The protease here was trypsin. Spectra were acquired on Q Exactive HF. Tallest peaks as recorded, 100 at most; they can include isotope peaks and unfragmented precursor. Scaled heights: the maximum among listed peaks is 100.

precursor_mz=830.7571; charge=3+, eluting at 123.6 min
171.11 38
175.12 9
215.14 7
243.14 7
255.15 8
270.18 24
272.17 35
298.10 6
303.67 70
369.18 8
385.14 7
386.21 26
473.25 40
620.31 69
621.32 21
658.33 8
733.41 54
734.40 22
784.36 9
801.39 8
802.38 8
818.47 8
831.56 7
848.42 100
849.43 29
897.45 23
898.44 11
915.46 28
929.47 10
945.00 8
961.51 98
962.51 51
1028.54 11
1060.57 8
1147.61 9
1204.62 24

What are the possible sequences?
1. VAVMQEGSLIEEGSVLDIFSNPR - 99%

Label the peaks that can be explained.
mz,ion
171.11,b2
175.12,y1
215.14,int IE-CO
243.14,int IE
255.15,y2-NH3
270.18,b3
272.17,y2
369.18,y3-NH3
386.21,y3
473.25,y4
620.31,y5
658.33,b6
733.41,y6
784.36,b8-H2O
802.38,b8
848.42,y7
849.43,y7+i
897.45,b9-H2O
915.46,b9
961.51,y8
962.51,y8+i
1028.54,b10
1060.57,y9
1147.61,y10
1204.62,y11

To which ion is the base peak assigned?
m/z 848.42 is due to y7, that is, the last 7 residues (DIFSNPR), charge 1+.

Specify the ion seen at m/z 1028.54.
m/z 1028.54 represents b10, namely the first 10 residues (VAVMQEGSLI), charge 1+.

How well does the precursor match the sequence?
The theoretical m/z is 830.7563, which gives an error of +0.9 ppm.